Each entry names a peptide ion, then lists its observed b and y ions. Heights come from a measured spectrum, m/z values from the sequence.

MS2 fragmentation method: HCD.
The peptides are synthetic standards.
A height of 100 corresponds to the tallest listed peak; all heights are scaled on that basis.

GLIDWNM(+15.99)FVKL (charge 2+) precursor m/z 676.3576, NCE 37
```
mass=132.10 | I=4.0 | ion=y1
mass=171.11 | I=56.0 | ion=b2
mass=260.20 | I=100.0 | ion=y2
mass=284.20 | I=10.0 | ion=b3
mass=359.27 | I=15.0 | ion=y3
mass=399.22 | I=7.0 | ion=b4
mass=506.33 | I=17.0 | ion=y4
mass=653.37 | I=16.0 | ion=y5
mass=767.41 | I=27.0 | ion=y6
mass=953.49 | I=28.0 | ion=y7
mass=1068.52 | I=48.0 | ion=y8
mass=1181.60 | I=12.0 | ion=y9
```

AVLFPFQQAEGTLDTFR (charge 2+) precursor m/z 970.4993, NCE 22
```
mass=171.11 | I=8.0 | ion=b2
mass=175.12 | I=4.0 | ion=y1
mass=284.20 | I=59.0 | ion=b3
mass=322.19 | I=3.0 | ion=y2
mass=423.24 | I=6.0 | ion=y3
mass=431.27 | I=40.0 | ion=b4
mass=528.32 | I=3.0 | ion=b5
mass=538.26 | I=9.0 | ion=y4
mass=651.35 | I=5.0 | ion=y5
mass=675.39 | I=4.0 | ion=b6
mass=752.39 | I=3.0 | ion=y6
mass=755.37 | I=100.0 | ion=y13²⁺
mass=803.45 | I=7.0 | ion=b7
mass=809.42 | I=15.0 | ion=y7
mass=828.90 | I=65.0 | ion=y14²⁺
mass=885.45 | I=23.0 | ion=y15²⁺
mass=931.50 | I=7.0 | ion=b8
mass=938.46 | I=11.0 | ion=y8
mass=1002.54 | I=5.0 | ion=b9
mass=1009.49 | I=13.0 | ion=y9
mass=1131.58 | I=5.0 | ion=b10
mass=1137.55 | I=9.0 | ion=y10
mass=1188.60 | I=1.0 | ion=b11
mass=1265.61 | I=5.0 | ion=y11
mass=1289.65 | I=2.0 | ion=b12
mass=1412.68 | I=2.0 | ion=y12
mass=1509.73 | I=47.0 | ion=y13
mass=1656.80 | I=3.0 | ion=y14
```

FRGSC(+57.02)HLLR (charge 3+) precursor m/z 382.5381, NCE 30
```
mass=175.12 | I=44.0 | ion=y1
mass=269.68 | I=22.0 | ion=y4²⁺
mass=288.20 | I=60.0 | ion=y2
mass=304.18 | I=6.0 | ion=b2
mass=349.69 | I=3.0 | ion=y5²⁺
mass=361.20 | I=2.0 | ion=b3
mass=373.16 | I=14.0 | ion=b6²⁺
mass=393.21 | I=2.0 | ion=y6²⁺
mass=401.29 | I=100.0 | ion=y3
mass=421.72 | I=6.0 | ion=y7²⁺
mass=429.71 | I=4.0 | ion=b7²⁺
mass=448.23 | I=21.0 | ion=b4
mass=499.77 | I=2.0 | ion=y8²⁺
mass=538.35 | I=25.0 | ion=y4
mass=608.26 | I=44.0 | ion=b5
mass=698.38 | I=2.0 | ion=y5
mass=745.32 | I=12.0 | ion=b6
```

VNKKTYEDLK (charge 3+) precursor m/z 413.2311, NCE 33
```
mass=147.11 | I=83.0 | ion=y1
mass=214.12 | I=5.0 | ion=b2
mass=260.20 | I=100.0 | ion=y2
mass=375.22 | I=15.0 | ion=y3
mass=432.23 | I=5.0 | ion=b7²⁺
mass=448.74 | I=3.0 | ion=y7²⁺
mass=470.31 | I=5.0 | ion=b4
mass=489.75 | I=8.0 | ion=b8²⁺
mass=504.27 | I=21.0 | ion=y4
mass=512.79 | I=10.0 | ion=y8²⁺
mass=569.81 | I=14.0 | ion=y9²⁺
mass=667.33 | I=17.0 | ion=y5
mass=768.38 | I=44.0 | ion=y6
mass=863.46 | I=13.0 | ion=b7
mass=896.47 | I=40.0 | ion=y7
```